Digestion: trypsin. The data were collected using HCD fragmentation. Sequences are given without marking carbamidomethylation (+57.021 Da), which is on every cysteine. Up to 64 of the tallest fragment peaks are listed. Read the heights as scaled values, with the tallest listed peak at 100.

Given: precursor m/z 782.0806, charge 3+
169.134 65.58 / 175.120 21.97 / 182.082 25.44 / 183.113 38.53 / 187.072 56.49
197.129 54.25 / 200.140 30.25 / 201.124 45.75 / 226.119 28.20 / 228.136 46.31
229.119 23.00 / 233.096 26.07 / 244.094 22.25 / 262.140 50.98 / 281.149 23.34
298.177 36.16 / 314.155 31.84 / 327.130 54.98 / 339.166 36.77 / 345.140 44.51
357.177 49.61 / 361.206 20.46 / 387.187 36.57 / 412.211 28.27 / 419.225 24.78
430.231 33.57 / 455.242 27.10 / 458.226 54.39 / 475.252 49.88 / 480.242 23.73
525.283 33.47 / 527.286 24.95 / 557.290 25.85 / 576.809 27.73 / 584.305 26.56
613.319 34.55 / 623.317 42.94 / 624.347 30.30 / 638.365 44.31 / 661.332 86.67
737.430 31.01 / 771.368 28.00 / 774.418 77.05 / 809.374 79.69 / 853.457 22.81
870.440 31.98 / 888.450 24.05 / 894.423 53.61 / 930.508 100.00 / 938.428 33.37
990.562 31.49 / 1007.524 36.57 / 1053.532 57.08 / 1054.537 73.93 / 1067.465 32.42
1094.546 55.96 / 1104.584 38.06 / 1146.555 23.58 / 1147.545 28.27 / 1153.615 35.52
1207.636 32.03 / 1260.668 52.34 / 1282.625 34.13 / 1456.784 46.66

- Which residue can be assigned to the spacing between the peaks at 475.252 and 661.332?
  With a residue mass of 186.079, tryptophan (W) matches the gap of 186.080.

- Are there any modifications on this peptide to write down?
  No, nothing to report.

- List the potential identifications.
  ADTGIVTMVPVTTQGVIWNVDK
Probability: 0.99

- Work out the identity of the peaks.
  187.072  b2
262.140  y2
298.177  PVT internal
327.130  b4-H2O
345.140  b4
361.206  y3
387.187  DTGI internal
430.231  a5
458.226  b5
475.252  y4
527.286  PVTTQ internal
557.290  b6
584.305  PVTTQG internal
661.332  y5
771.368  b8-H2O
774.418  y6
870.440  b9-H2O
888.450  b9
930.508  y8
1260.668  y11
1456.784  y13

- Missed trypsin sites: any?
  Missed sites: 0.

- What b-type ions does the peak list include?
  b2, b4, b5, b6 and b9.

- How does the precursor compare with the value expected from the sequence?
  Theoretical m/z = 782.0788, thus error = +2.4 ppm.